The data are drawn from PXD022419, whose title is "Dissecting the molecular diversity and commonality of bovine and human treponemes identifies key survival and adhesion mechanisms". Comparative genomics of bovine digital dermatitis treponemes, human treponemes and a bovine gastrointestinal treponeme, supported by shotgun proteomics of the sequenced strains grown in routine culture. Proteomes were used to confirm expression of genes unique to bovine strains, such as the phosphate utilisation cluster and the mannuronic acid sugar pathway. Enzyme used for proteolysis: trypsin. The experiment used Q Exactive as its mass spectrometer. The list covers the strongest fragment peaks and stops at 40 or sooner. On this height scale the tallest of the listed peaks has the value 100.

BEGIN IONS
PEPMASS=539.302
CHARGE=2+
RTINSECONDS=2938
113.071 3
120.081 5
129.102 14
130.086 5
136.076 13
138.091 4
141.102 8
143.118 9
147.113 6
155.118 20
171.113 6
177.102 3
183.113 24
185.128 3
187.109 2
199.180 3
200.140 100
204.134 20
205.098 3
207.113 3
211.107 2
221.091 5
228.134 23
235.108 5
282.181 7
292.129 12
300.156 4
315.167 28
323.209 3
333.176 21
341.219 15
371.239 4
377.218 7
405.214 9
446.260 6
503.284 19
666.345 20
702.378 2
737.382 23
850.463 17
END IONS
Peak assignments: 129.10 is y1-18, 130.09 is y1-17, 136.08 is imm. Y, 143.12 is internal GI-28, 147.11 is y1, 171.11 is internal GI, 185.13 is internal LA, 187.11 is y2-17, 200.14 is a2, 204.13 is y2, 207.11 is internal AY-28, 211.11 is b2-17, 221.09 is internal YG, 228.13 is b2, 235.11 is internal AY, 292.13 is internal AYG, 300.16 is internal GIE, 315.17 is y3-18, 323.21 is b3-18, 333.18 is y3, 341.22 is b3, 405.21 is internal LAYG, 446.26 is y4, 503.28 is y5, 666.35 is y6, 737.38 is y7, 850.46 is y8
Peptide candidates:
* NLLAYGIEGK 0.99
Modified residues: none; Elemental formula: C49H80N12O15; Theoretical neutral mass: 1076.5866 Da; Cleavages seen: 8 of 9